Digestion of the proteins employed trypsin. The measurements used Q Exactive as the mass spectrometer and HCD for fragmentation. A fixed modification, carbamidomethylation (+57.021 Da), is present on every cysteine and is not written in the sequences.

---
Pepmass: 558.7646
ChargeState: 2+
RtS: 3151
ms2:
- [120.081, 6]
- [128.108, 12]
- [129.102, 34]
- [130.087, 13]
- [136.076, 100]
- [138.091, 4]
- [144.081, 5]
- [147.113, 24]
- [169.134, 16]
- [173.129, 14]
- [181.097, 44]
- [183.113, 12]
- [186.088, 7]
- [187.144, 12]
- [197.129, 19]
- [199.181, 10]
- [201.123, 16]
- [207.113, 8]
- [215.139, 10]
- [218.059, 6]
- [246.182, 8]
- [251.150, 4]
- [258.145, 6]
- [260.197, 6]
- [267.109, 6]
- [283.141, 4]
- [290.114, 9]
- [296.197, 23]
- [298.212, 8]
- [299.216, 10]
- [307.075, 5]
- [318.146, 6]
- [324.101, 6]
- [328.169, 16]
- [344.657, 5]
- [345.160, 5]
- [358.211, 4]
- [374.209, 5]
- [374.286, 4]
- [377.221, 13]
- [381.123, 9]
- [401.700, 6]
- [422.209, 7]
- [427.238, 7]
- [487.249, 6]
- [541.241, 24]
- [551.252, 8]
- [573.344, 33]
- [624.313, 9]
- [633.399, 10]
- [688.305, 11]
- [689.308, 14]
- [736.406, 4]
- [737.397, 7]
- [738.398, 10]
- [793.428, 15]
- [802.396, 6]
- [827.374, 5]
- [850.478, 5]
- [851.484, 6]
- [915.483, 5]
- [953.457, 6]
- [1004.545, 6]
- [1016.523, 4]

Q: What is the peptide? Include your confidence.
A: YCGYPVMVK (prob. 99%)

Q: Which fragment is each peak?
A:
129.102 → y1-H2O
130.087 → y1-NH3
136.076 → Imm-Y
147.113 → y1
246.182 → y2
318.146 → int GYP
324.101 → b2
328.169 → int PVM
377.221 → y3
381.123 → b3
427.238 → int PVMV
573.344 → y5
736.406 → y6
793.428 → y7
953.457 → y8

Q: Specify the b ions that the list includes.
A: b2 and b3.

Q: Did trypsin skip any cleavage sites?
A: It has none.

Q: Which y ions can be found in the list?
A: y1, y2, y3, y5, y6, y7 and y8.